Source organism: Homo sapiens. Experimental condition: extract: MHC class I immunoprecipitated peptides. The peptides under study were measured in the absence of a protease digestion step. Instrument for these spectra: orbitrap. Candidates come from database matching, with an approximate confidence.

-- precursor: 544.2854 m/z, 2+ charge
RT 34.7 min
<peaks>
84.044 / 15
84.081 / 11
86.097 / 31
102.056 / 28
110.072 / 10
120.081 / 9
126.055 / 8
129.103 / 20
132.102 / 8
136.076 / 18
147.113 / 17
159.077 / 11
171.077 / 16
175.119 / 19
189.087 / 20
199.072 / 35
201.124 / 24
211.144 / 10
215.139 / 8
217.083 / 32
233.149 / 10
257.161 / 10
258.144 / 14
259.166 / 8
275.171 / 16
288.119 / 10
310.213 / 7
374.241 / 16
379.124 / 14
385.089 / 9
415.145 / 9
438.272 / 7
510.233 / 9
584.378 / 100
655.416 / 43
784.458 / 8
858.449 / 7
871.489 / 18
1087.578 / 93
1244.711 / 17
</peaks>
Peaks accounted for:
147.113	y1
275.171	y2
374.241	y3
584.378	y5
655.416	y6
784.458	y7
871.489	y8
217.083	b2
129.103	y1-H2O
257.161	y2-H2O
258.144	y2-NH3
199.072	b2-H2O
415.145	b4-H2O
102.056	a1
189.087	a2
211.144	int PL
288.119	int SEA
310.213	int PLV
438.272	int PLVQ
84.044	imm E-H2O
84.081	imm K-NH3
86.097	imm L/I
Peptide call: ESSEAPLVQK, probability 99%
Mods: none
Molecular formula: C46H78N12O18
Calculated monoisotopic mass: 1086.5557 Da
Error: +0.5 ppm
Intensity explained: 61%
Bonds covered: 7 of 9
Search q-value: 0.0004
Protein match: Nesprin-2 (SYNE2, Q8WXH0)
Position in protein: 2105-2114
Organism: Homo sapiens
Precursor neutral mass: 1086.556 Da
Residues the ladder does not order: E1-S2, P6-L7